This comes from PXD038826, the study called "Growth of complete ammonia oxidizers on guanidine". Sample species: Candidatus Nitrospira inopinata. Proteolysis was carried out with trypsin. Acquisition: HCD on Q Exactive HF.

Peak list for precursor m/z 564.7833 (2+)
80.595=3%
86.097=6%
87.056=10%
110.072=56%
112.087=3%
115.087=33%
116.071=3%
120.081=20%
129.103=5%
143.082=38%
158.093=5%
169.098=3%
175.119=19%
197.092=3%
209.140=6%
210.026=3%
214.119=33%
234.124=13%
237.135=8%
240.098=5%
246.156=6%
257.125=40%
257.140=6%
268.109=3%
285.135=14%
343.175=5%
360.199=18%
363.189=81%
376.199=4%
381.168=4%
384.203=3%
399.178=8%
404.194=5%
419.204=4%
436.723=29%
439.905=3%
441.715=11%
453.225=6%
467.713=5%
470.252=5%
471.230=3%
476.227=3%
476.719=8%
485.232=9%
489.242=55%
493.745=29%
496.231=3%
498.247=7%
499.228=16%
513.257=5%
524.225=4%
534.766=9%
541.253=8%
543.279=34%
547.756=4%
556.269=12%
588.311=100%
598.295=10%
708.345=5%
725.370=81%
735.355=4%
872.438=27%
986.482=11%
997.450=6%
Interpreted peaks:
87.056 → N immonium
110.072 → H immonium
112.087 → R-NH3 immonium
115.087 → a1
120.081 → F immonium
143.082 → b1
158.093 → y1-NH3
175.119 → y1
209.140 → int(HV-CO)
237.135 → int(HV)
240.098 → b2-NH3
246.156 → y2
257.125 → b2
257.140 → int(FH-CO)
285.135 → int(FH)
343.175 → y3-NH3
360.199 → y3
363.189 → y6++
376.199 → a3
384.203 → int(FHV)
399.178 → int(NFH)
404.194 → b3
436.723 → y7++
471.230 → y4-H2O
485.232 → y8-NH3++
489.242 → y4
493.745 → y8++
498.247 → int(NFHV)
513.257 → a4
524.225 → b4-NH3
541.253 → b4
556.269 → p-NH3++
588.311 → y5
708.345 → y6-NH3
725.370 → y6
872.438 → y7
986.482 → y8
Peptide call: (+43.01)-VNFHVENAR (high)
Chemical formula: C48H73N17O15 | Calculated mass: 1127.5472 Da | Mass error: +4.3 ppm | Bond coverage: 8 of 8 | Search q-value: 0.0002 | Source protein: DNA-directed RNA polymerase subunit alpha (rpoA, A0A0S4KU95) | Location: 197-205 | Neutral mass: 1127.552 Da | Order taken from the database: none